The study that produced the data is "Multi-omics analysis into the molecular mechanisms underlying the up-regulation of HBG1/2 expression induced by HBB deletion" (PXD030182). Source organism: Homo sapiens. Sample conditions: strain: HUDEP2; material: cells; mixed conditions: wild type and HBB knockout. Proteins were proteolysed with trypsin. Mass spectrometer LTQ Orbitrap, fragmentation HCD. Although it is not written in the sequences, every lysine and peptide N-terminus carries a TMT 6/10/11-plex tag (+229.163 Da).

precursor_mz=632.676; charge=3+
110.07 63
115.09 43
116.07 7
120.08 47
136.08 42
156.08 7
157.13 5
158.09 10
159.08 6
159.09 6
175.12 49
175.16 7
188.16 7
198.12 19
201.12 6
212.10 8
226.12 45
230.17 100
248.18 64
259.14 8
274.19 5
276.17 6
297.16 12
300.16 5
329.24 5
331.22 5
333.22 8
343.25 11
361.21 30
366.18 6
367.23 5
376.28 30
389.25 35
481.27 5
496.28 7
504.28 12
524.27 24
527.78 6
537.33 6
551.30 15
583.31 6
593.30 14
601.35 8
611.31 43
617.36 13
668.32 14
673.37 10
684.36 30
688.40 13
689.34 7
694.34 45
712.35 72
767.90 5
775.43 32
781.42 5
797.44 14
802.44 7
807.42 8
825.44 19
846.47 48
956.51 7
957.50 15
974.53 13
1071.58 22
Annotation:
m/z 175.12: y(1) +R
m/z 276.17: y(2) +T
m/z 389.25: y(3) +L
m/z 504.28: y(4) +D
m/z 617.36: y(5) +L
m/z 688.40: y(6) +A
m/z 775.43: y(7) +S
m/z 846.47: y(8) +A
m/z 974.53: y(9) +Q
m/z 1071.58: y(10) +P
m/z 361.21: b(1) +M
m/z 524.27: b(2) +Y
m/z 611.31: b(3) +S
m/z 712.35: b(4) +T
m/z 825.44: b(5) +I
m/z 158.09: y(1)-17
m/z 259.14: y(2)-17
m/z 956.51: y(9)-18
m/z 957.50: y(9)-17
m/z 527.78: y(10)-17^2+
m/z 593.30: b(3)-18
m/z 694.34: b(4)-18
m/z 807.42: b(5)-18
m/z 333.22: a(1)
m/z 496.28: a(2)
m/z 583.31: a(3)
m/z 684.36: a(4)
m/z 797.44: a(5)
m/z 159.08: internal AS
m/z 198.12: internal PQ-28
m/z 226.12: internal PQ
m/z 297.16: internal PQA
m/z 300.16: internal ALD
m/z 136.08: imm(Y)
m/z 230.17: intact tag
Candidates:
1) MYSTIPQASALDLTR: high, 99%
PTMs: only the fixed ones
Chemical formula: C80[13C]4H139N20[15N]O26S
Monoisotopic mass: 1895.0025 Da
Intensity explained: 67%
Cleavages seen: 14 of 14
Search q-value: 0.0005
Protein: Importin-13 (IPO13, O94829)
Protein positions: 734-748
Precursor neutral mass: 1895.006 Da
Order taken from the database: none